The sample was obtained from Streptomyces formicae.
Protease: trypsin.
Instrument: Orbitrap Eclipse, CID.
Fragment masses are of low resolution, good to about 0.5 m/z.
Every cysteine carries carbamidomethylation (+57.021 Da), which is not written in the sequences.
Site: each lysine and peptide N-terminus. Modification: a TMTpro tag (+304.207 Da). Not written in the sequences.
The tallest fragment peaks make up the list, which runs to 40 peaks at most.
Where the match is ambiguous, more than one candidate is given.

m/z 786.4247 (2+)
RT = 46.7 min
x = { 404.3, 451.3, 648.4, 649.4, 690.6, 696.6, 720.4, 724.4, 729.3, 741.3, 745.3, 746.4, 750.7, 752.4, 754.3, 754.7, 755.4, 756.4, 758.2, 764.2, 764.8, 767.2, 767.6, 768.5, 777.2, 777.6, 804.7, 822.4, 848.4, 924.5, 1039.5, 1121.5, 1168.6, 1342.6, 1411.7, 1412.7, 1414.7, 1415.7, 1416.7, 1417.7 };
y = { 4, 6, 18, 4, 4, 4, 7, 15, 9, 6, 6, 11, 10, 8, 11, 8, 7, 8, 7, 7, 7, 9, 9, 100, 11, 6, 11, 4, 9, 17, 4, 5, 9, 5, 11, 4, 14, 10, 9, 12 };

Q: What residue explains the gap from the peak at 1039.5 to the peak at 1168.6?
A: Observed 129.1, residue mass 129.0, matched to glutamate (E).

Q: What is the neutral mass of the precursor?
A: Using (m/z − 1.00728) × 2, the mass is 1570.835 Da.

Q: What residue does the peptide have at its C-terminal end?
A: K, that is, lysine.

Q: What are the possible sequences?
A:
* VEDAEGSEK (confident, 99%)

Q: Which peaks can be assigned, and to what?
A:
m/z 404.3: b1
m/z 451.3: y1
m/z 648.4: b3
m/z 724.4: y4
m/z 777.2: precursor-H2O^2+
m/z 848.4: b5
m/z 924.5: y6
m/z 1039.5: y7
m/z 1121.5: b8
m/z 1168.6: y8